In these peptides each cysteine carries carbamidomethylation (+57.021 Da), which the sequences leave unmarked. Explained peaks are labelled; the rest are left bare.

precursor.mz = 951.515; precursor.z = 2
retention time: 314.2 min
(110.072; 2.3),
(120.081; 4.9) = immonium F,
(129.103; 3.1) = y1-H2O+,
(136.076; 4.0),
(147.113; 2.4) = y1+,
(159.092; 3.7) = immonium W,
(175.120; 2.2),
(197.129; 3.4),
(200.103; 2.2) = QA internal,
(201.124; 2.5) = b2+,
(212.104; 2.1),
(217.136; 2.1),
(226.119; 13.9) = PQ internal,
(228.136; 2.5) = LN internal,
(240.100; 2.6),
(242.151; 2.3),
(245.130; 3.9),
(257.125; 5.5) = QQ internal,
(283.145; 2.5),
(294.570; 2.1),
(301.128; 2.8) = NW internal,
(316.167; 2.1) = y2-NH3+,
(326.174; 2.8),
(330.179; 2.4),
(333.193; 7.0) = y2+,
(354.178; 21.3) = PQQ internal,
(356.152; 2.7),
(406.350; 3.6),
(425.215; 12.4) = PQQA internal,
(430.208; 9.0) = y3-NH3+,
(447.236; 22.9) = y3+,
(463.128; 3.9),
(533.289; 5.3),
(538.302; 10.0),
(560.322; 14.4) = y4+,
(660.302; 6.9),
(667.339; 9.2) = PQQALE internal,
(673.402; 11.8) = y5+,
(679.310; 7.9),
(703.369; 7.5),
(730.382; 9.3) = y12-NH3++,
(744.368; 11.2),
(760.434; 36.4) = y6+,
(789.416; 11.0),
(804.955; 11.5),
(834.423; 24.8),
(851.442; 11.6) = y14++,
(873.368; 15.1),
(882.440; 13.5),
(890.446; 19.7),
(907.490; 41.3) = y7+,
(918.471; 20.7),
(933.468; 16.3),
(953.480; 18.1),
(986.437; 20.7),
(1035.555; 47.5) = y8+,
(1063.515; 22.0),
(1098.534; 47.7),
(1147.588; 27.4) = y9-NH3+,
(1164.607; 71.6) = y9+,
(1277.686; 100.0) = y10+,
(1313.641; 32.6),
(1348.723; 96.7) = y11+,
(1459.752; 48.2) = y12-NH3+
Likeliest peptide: LSPQQALEQFSLLNWK
Estimated confidence: 99%
Mods: none | Chemical formula: C88H136N22O25 | Calculated mass: 1901.0047 Da | Share of listed intensity explained: 64% | Cleavages seen: 12 of 15 | Measured neutral mass: 1901.015 Da | Residues the ladder does not order: L1-S2, P3-Q5

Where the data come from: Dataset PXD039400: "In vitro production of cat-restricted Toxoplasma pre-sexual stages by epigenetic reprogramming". Species in the dataset: Homo sapiens and Toxoplasma gondii RH. Peptides were produced with trypsin as the protease. Recorded on Q Exactive HF.